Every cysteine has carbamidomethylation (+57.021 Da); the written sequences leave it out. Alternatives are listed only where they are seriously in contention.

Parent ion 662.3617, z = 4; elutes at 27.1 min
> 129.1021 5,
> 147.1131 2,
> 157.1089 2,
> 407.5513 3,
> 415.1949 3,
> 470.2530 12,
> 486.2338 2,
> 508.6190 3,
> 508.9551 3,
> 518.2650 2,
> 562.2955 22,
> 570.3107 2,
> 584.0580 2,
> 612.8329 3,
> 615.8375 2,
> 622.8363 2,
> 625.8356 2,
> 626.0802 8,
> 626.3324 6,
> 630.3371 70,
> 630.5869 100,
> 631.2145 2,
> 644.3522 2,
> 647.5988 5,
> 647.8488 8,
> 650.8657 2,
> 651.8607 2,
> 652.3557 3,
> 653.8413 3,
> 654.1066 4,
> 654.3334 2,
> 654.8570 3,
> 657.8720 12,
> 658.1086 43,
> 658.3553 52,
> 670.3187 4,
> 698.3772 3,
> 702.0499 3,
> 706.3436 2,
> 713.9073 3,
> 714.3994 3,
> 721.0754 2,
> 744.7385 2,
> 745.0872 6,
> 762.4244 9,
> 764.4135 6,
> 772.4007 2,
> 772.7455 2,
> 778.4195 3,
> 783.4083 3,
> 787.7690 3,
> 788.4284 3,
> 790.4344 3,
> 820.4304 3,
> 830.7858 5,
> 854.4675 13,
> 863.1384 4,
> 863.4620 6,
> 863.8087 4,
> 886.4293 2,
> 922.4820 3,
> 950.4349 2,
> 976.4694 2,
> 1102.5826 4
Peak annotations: parent-NH3^4+ 13C = 658.3553, parent-NH3^4+ = 658.1086, b10^2+ = 562.2955, y17^2+ = 854.4675, b8^2+ = 470.2530, y15^2+ = 762.4244, b14^2+ = 764.4135, y1-H2O = 129.1021, y24^3+ = 830.7858, y11-NH3 = 1102.5826, b6 = 670.3187, y15^3+ 13C = 508.9551, y23^3+ = 787.7690, y14^2+ = 713.9073, b11^3+ = 407.5513, y15^3+ = 508.6190, b7 = 783.4083, b3 = 415.1949, b8-NH3 = 922.4820, y22^3+ = 744.7385, b9-NH3^2+ = 518.2650, y21^3+ = 721.0754, b4 = 486.2338, y1 = 147.1131
Likeliest peptide: REEAPSLRP(+15.99)APPPISGGGYRARPAK - 40%; other - 60%
Observed mass: 2645.418 Da

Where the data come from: Origin (species): Homo sapiens. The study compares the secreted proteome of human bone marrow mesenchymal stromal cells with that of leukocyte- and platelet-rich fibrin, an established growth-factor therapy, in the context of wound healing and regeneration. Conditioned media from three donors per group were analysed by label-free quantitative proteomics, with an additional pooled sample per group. The sample: material: L-PRF conditioned medium; extract: conditioned medium, 3 kDa ultrafiltration. Peptides were produced with trypsin as the protease. Spectra from LTQ Orbitrap Elite, fragmentation method HCD.